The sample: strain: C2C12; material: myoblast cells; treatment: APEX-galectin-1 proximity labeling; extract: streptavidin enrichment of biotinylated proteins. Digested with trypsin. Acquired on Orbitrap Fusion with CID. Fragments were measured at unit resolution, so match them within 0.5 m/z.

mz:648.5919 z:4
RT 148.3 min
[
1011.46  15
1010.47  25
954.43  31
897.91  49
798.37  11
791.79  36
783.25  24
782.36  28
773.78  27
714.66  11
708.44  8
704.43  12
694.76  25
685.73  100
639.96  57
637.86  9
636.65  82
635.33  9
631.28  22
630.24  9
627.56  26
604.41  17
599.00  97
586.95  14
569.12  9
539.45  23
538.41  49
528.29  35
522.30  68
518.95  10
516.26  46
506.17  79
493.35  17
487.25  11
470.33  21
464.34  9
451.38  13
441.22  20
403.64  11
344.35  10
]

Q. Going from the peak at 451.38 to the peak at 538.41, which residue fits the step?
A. A gap of 87.03 fits serine (S), residue mass 87.03.

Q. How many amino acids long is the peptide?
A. Peptide length = 21 residues.

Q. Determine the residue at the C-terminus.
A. R (arginine).

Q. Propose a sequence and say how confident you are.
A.
1) [TMT6plex]-SLLHGDFHALSSSPDLFSYIR	0.99

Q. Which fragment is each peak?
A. 451.38 y3, 538.41 y4, 798.37 y6, 1010.47 y8, 506.17 y8(2+), 636.65 y11(2+), 569.12 b8(2+), 604.41 b9(2+), 441.22 b10(3+), 704.43 b11(2+), 470.33 b11(3+), 791.79 b13(2+), 528.29 b13(3+), 897.91 b15(2+), 599.00 b15(3+), 954.43 b16(2+), 714.66 b18(3+), 627.56 y11-18(2+), 685.73 b17(3+) or y5, 539.45 y4 M+1, 1011.46 y8 M+1

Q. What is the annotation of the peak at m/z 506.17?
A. m/z 506.17, ion y8(2+), the last 8 residues (PDLFSYIR), charge 2+.